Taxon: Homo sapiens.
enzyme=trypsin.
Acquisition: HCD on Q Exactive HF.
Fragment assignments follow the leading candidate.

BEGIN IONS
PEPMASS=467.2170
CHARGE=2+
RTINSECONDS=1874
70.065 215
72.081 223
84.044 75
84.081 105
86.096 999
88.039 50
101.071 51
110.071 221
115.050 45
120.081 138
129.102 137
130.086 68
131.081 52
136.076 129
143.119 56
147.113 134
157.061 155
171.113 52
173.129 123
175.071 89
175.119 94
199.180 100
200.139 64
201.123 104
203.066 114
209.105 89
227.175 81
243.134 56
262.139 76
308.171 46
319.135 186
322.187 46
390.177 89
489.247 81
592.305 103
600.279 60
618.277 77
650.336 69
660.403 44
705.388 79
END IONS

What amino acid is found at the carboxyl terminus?
Y, tyrosine.

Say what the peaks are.
y2: 319.14
y3: 390.18
y4: 489.25
y5: 618.28
b2: 203.07
y5-18: 600.28
a2: 175.07
VA-28 internal: 143.12
VA internal: 171.11
AH internal: 209.11
LE internal: 243.13
VAH internal: 308.17
imm(V): 72.08
imm(E-18): 84.04
imm(L/I): 86.10
imm(D): 88.04
imm(H): 110.07
imm(Y): 136.08

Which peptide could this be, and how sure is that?
SDLEVAHY
Probability correct: 99%
Not ruled out: none in contention

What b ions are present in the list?
b2.